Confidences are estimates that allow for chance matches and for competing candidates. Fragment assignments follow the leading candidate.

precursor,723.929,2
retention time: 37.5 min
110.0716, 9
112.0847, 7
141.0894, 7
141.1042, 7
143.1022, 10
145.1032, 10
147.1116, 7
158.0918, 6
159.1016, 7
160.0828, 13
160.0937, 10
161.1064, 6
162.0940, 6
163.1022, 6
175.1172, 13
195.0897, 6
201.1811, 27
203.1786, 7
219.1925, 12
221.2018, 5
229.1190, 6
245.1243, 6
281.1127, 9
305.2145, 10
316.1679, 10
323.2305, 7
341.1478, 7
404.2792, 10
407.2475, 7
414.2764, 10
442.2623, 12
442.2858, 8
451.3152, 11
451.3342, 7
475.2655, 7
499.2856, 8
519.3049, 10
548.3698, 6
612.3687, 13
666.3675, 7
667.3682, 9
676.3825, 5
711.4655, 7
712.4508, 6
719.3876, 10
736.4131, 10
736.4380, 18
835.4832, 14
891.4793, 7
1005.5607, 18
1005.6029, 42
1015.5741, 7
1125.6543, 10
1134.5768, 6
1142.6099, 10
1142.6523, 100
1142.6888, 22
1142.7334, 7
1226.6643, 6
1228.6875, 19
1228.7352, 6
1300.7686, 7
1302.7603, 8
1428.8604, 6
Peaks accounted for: {"110.0716": "immonium H", "112.0847": "immonium R-NH3", "158.0918": "y1-NH3", "175.1172": "y1", "414.2764": "a1", "442.2623": "b1", "475.2655": "y4-NH3", "499.2856": "b2", "612.3687": "b3", "719.3876": "y6-NH3", "736.4131": "y6", "835.4832": "y7", "1005.6029": "y9"}
Possible peptides:
1. (+304.21)-HGLVPFAFVR [99%]
Modified residues: an iTRAQ 8-plex tag on the N-terminus
Molecular formula: C63[13C]7H107N18[15N]O14
Calculated mass: 1445.8450 Da
Cleavages seen: 5 of 9
Organism: Mus musculus
Neutral mass: 1445.843 Da
Stretches of unproven order: P5-V9

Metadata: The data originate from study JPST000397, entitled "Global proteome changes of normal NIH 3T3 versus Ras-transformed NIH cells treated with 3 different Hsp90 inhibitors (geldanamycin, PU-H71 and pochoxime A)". This sample is of Mus musculus origin. The sample: material: cultured fibroblast cells; time: 24 h treatment; medium: DMEM with 10% fetal bovine serum; mixed in run: normal NIH-3T3 and Ras-transformed NIH-3T3 cells treated with vehicle (DMSO), geldanamycin, PU-H71 or pochoxime A. The protease used was trypsin. Which instrument? TripleTOF 5600.